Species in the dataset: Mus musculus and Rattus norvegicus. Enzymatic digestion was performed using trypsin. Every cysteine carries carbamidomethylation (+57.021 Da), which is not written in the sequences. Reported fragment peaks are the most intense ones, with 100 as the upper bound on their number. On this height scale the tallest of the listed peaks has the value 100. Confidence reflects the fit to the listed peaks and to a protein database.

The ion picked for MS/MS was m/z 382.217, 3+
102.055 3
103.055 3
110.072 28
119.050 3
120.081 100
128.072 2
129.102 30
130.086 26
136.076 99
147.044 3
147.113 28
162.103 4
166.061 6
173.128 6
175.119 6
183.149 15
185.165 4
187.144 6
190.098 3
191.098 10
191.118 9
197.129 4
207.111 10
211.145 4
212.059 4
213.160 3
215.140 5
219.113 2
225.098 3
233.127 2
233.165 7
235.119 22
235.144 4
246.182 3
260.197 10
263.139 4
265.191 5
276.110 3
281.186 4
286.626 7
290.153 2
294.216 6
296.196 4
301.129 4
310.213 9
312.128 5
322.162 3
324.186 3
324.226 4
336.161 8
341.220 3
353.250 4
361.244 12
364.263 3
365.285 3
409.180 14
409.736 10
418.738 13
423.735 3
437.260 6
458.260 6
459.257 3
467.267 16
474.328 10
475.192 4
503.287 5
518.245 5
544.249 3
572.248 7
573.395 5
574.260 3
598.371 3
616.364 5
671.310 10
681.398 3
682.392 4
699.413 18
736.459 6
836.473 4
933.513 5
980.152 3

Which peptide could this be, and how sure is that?
1) PSSHYVITLK | almost certain, 99%

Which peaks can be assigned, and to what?
136.08 [imm(Y)], 129.10 [y1-H2O], 147.11 [y1], 110.07 [imm(H)], 130.09 [y1-NH3], 409.18 [b4], 361.24 [y3], 671.31 [b6], 260.20 [y2], 474.33 [y4], 336.16 [b6(2+)], 286.63 [b5(2+)], 572.25 [b5], 437.26 [y7(2+)], 736.46 [y6], 573.40 [y5], 312.13 [int SSH], 475.19 [int SSHY], 544.25 [a5]

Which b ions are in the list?
b4, b5 and b6.

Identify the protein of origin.
Neogenin (Neo1, P97798, Mus musculus), residues 832 to 841 (not unique: other genes encoding it, 1).

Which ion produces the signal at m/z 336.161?
The m/z 336.161 peak is b6(2+), meaning the first 6 residues (PSSHYV), charge 2+.

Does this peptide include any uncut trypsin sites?
No missed cleavages.